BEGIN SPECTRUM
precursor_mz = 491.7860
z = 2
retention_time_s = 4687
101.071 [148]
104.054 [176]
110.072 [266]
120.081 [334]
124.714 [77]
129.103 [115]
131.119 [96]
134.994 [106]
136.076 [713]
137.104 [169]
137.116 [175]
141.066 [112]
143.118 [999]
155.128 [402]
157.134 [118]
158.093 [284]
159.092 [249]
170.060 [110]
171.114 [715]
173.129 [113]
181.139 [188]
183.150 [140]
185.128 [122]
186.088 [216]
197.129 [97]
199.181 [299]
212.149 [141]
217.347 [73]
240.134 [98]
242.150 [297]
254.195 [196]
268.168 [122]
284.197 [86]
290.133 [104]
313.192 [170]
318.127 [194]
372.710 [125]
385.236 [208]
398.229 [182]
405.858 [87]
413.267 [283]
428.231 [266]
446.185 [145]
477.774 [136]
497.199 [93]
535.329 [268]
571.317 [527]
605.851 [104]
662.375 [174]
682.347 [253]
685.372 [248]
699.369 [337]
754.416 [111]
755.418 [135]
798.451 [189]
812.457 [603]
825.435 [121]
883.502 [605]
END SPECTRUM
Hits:
1) VALQWMVK(+8) - 0.99
Modifications: a heavy SILAC label on K8; Elemental formula: C40[13C]6H75N9[15N]2O10S; Bonds covered: 7 of 7; Protein's organism: Homo sapiens; Observed mass: 981.557 Da; Order not fixed by the main ion series: none
Assigned peaks: 101.071 imm Q, 104.054 imm M, 137.116 y1-H2O, 143.118 a2, 155.128 y1, 157.134 AL-CO internal, 159.092 imm W, 171.114 b2, 185.128 AL internal, 242.150 LQ internal, 254.195 y2, 284.197 b3, 290.133 WM-CO internal, 318.127 WM internal, 385.236 y3, 428.231 LQW internal, 446.185 QWM internal, 571.317 y4, 682.347 y5-NH3, 699.369 y5, 812.457 y6, 883.502 y7

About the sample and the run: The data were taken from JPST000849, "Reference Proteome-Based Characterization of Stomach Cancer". The biological source of the sample is Homo sapiens. Peptides were produced with trypsin as the protease. Fragmentation was carried out by HCD, with Q Exactive as the instrument.